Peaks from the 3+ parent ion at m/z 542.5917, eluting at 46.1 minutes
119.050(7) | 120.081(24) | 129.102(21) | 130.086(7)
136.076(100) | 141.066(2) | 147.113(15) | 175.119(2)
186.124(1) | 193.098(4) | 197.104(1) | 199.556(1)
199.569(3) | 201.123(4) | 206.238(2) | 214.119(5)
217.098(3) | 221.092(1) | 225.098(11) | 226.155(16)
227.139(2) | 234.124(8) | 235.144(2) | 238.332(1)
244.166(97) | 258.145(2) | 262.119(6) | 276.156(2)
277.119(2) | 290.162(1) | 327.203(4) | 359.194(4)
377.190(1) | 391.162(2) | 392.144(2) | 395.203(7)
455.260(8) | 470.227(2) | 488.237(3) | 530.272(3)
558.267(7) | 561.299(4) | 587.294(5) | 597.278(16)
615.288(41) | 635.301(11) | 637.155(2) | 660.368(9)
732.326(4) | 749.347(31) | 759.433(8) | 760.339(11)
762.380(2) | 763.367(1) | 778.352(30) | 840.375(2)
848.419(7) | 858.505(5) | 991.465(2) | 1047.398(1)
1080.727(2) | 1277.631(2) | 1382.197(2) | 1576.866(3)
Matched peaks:
  136.08 Y immonium
  244.17 y2
  615.29 b6
  749.35 y6
  778.35 b7
  120.08 F immonium
  129.10 y1-18
  597.28 b6-18
  226.16 y2-18
  147.11 y1
  635.30 y5
  760.34 b7-18
  225.10 b2
  234.12 int(NF-28)
  395.20 b4
  558.27 b5
  130.09 y1-17
  848.42 y7
  262.12 int(NF)
  587.29 a6
  214.12 int(VN)
  359.19 y3
  193.10 int(GY-28)
  732.33 y6-17
  201.12 int(SL)
  488.24 y4
  530.27 a5
  392.14 int(FED)
  991.47 b9
  470.23 y4-18
  277.12 int(FE)
  391.16 int(NFE)
  227.14 y2-17
  258.15 int(SLG)
  186.12 int(VN-28)
  377.19 b4-18
  221.09 int(GY)
  197.10 a2
Sequences that fit:
#1 HSLGYGYVNFEDPK (high)
PTMs: none
Chemical formula: C75H104N18O23
Theoretical neutral mass: 1624.7522 Da
Error: +0.7 ppm
Intensity explained: 87%
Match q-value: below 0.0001
Observed mass: 1624.753 Da
Order not fixed by the main ion series: H1-S2, L3-G4

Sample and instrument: The sample was obtained from Schistosoma mansoni. Conditions of this sample: material: esophageal fragment; time: adult, 45 days after mouse infection. The proteins had been digested by trypsin.